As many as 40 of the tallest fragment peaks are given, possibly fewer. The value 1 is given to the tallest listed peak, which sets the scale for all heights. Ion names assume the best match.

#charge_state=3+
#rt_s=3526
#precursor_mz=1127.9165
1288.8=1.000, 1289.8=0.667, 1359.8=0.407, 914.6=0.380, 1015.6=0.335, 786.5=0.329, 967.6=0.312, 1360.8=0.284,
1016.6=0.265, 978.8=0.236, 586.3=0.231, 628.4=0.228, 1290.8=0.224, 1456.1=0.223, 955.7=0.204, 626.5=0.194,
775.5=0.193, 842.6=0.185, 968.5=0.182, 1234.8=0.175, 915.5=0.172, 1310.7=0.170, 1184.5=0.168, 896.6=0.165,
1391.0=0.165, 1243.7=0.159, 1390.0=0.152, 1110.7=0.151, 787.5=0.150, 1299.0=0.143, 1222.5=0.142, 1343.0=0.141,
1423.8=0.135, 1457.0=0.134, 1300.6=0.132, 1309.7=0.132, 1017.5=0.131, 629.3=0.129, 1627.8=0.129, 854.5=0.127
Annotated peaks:
y5	586.3
y7 +SI	786.5
y9 +GA	914.6
y10 +T	1015.6
y12 +DI	1243.7
b23++	1184.5
b24++ +T	1234.8
b26++ +GA	1299.0
b29++ +SIN	1456.1
y9-H2O	896.6
y11-H2O	1110.7
y25-H2O++	1288.8
b28-H2O++	1390.0
y7 M+1	787.5
y9 M+1	915.5
Hits:
#1 VFN(deam)GSGKPIDGGPPILAEQFLDITGASINPAER [65%]
#2 VFNGSGKPIDGGPPILAEQ(deam)FLDITGASINPAER [5%]

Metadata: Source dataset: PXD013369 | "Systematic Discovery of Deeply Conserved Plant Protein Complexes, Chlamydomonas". The sample originates from Chlamydomonas reinhardtii. Sample conditions: run type: fraction series; material: whole cells; fraction: 50. Proteolysis was carried out with trypsin. Peptides were fragmented with CID. The fragment scans are low resolution (about ±0.5 m/z).